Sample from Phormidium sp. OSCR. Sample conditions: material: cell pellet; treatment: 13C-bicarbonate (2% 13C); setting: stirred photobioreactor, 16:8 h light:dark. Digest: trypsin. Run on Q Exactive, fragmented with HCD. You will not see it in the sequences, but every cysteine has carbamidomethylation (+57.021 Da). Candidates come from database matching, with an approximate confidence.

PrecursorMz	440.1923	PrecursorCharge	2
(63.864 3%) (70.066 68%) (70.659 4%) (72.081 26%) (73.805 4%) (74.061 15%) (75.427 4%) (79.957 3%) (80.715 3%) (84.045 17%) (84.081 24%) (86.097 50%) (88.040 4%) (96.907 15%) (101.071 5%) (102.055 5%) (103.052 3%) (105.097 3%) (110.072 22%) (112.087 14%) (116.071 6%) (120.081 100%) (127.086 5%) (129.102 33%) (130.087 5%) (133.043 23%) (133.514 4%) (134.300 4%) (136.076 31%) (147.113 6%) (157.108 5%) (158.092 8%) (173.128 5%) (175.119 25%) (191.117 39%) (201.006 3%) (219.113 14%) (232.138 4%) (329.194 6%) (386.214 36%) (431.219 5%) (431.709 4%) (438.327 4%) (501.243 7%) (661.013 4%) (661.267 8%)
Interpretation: FACDGPGR (near certain, 99%)
Modified residues: only the fixed ones; Measured neutral mass: 878.370 Da; Order not shown by the fragments: F1-A2
Peak labels: 70.066 (immonium P), 88.040 (immonium D), 112.087 (immonium R-17), 120.081 (immonium F), 133.043 (immonium C(cam)), 157.108 (y_1-18), 158.092 (y_1-17), 175.119 (y_1), 191.117 (a_2), 219.113 (b_2), 232.138 (y_2), 329.194 (y_3), 386.214 (y_4), 501.243 (y_5), 661.267 (y_6)